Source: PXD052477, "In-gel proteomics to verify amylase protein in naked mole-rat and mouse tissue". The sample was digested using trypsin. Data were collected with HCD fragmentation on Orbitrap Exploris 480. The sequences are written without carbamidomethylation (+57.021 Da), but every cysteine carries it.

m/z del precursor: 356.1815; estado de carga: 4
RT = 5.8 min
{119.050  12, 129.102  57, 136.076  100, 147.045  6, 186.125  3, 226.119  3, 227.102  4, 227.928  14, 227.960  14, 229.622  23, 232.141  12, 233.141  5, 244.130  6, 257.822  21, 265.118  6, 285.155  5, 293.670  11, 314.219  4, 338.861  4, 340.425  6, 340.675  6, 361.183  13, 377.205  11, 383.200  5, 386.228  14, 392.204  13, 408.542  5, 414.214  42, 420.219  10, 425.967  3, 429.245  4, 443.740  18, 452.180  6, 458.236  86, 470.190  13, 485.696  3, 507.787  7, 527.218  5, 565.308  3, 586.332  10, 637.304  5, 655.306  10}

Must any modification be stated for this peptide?
Modifications to report: none.

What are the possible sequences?
1. YEDKDGKKPEGR | 0.99

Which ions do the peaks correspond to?
136.076 -> immonium Y | 458.236 -> y4 | 229.622 -> y4++ | 257.822 -> y7+++ | 443.740 -> y8++ | 386.228 -> y7++ | 361.183 -> y3 | 232.141 -> y2 | 377.205 -> y10+++ | 293.670 -> y5++ | 420.219 -> y11+++ | 586.332 -> y5 | 507.787 -> y9++ | 244.130 -> DK internal | 265.118 -> a2 | 285.155 -> y5-NH3++ | 314.219 -> GKK internal | 338.861 -> y9+++ | 429.245 -> KDGK internal | 227.102 -> PE internal | 565.308 -> y10++ | 186.125 -> GK internal